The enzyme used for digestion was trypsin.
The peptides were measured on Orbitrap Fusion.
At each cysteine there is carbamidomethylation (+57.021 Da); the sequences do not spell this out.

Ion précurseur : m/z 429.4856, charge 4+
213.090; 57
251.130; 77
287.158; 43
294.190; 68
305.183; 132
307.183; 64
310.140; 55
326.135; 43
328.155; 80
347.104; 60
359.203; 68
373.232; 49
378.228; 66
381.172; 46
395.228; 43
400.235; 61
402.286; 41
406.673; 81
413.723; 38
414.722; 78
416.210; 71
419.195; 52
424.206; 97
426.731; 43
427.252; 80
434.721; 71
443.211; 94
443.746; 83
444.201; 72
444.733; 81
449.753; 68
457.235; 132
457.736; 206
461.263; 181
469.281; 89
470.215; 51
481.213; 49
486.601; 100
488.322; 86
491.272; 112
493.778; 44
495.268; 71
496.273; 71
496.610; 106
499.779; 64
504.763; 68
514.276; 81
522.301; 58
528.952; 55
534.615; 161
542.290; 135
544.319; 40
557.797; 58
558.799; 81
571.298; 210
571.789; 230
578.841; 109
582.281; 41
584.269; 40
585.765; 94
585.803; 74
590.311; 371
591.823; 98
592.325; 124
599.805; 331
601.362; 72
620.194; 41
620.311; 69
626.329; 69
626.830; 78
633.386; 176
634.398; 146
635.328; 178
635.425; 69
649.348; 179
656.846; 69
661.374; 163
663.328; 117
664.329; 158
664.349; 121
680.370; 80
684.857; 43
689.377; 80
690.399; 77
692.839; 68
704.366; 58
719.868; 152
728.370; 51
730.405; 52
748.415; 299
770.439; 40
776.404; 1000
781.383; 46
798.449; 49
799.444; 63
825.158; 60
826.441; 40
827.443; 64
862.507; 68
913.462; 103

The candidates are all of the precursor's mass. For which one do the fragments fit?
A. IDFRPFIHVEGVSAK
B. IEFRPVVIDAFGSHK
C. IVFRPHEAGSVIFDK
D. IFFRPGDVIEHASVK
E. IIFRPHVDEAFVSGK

A, sequence IDFRPFIHVEGVSAK. Count of matched b and y ions: 11 for A, 1 for B, 2 for C, 2 for D and 1 for E.

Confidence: very strong
Assignments: 305.18 y3; 461.26 y5; 590.31 y6; 689.38 y7; 826.44 y8; 413.72 y8^2+; 592.33 y11^2+; 395.23 y11^3+; 496.27 y13^3+; 534.62 y14^3+; 776.40 b6; 661.37 y12-H2O^2+; 514.28 b4-H2O; 504.76 b8-H2O^2+; 748.42 a6; 495.27 PFIH internal; 496.61 y13^3+ isotope